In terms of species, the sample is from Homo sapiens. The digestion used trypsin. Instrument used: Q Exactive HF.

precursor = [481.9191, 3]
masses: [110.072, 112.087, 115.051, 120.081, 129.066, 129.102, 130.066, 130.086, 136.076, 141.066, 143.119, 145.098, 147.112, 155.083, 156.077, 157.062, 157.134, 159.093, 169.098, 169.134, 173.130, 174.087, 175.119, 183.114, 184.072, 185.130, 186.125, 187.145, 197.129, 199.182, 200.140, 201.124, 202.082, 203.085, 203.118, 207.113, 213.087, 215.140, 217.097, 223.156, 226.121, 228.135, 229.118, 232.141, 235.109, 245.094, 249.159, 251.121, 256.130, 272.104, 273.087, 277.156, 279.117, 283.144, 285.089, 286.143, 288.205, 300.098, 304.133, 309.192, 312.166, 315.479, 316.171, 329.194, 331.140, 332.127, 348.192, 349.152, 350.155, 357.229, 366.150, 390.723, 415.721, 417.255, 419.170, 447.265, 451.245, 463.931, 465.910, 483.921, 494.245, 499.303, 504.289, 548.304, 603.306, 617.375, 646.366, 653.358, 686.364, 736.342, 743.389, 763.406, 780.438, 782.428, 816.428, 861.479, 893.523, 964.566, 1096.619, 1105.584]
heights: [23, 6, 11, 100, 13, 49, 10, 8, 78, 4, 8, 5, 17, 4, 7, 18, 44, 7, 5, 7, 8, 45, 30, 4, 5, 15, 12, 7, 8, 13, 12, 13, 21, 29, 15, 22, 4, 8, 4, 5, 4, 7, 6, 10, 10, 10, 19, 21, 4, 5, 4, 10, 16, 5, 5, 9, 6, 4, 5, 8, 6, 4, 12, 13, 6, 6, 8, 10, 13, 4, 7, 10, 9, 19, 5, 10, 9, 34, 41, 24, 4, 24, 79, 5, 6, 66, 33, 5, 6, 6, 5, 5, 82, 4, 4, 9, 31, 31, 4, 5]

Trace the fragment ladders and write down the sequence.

The precursor's neutral mass is 1442.735 Da, given m/z 481.9191 and charge 3+.

The y series goes from the C-terminus, and its starting value is water plus a proton (19.018):
y1 175.119: +156.101 = R
y2 232.141: +57.022 = G
y3 417.255: +185.114 = K(+57.02)
y4 504.289: +87.034 = S
y5 617.375: +113.086 = L/I
y6 780.438: +163.063 = Y
y7 893.523: +113.085 = L/I
y8 964.566: +71.043 = A
Whole peptide (MH+) minus the last y ion: 479.18 = a gap, left open

Stepping through the b ions from the N-terminus, beginning from a proton (1.007):
b2 202.082: +201.075 = a gap (could be N + S, in either order)
b3 349.152: +147.070 = F

The complement of y 964.566 lies 131.03 from b 349.152: M

So far the sequence reads <201.075>FMALYLSK[Carbamidomethyl]GR, with masses in place of the unread parts. Leu and Ile weigh the same, so both are written L.

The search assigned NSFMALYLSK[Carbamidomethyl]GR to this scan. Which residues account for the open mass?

NS accounts for the 201.075 gap (calc. 201.075).
The peptide's calculated mass is 1442.734 Da.

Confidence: probable, 90%
Explained peaks:
| m/z | ion |
|---|---|
| 120.081 | F immonium |
| 780.438 | y6 |
| 504.289 | y4 |
| 136.076 | Y immonium |
| 617.375 | y5 |
| 174.087 | a2 |
| 157.134 | int AL-CO |
| 893.523 | y7 |
| 964.566 | y8 |
| 175.119 | y1 |
| 203.085 | int MA |
| 207.113 | int SF-CO |
| 251.121 | int FM-CO |
| 202.082 | b2 |
| 417.255 | y3 |
| 249.159 | int LY-CO |
| 279.117 | int FM |
| 185.130 | int AL |
| 350.155 | int FMA |
| 201.124 | int LS |
| 316.171 | int MAL |
| 349.152 | b3 |
| 232.141 | y2 |
| 390.723 | y6(2+) |
| 235.109 | int SF |
| 447.265 | y7(2+) |
| 277.156 | int LY |
| 173.130 | int LS-CO |
| 309.192 | y5(2+) |
| 348.192 | int ALY |
| 366.150 | int SFM |
| 331.140 | b3-H2O |
| 332.127 | b3-NH3 |
| 112.087 | R-NH3 immonium |
| 763.406 | y6-NH3 |
| 184.072 | b2-H2O |
| 548.304 | y9(2+) |
| 217.097 | int SF-H2O |
| 183.114 | int LS-H2O |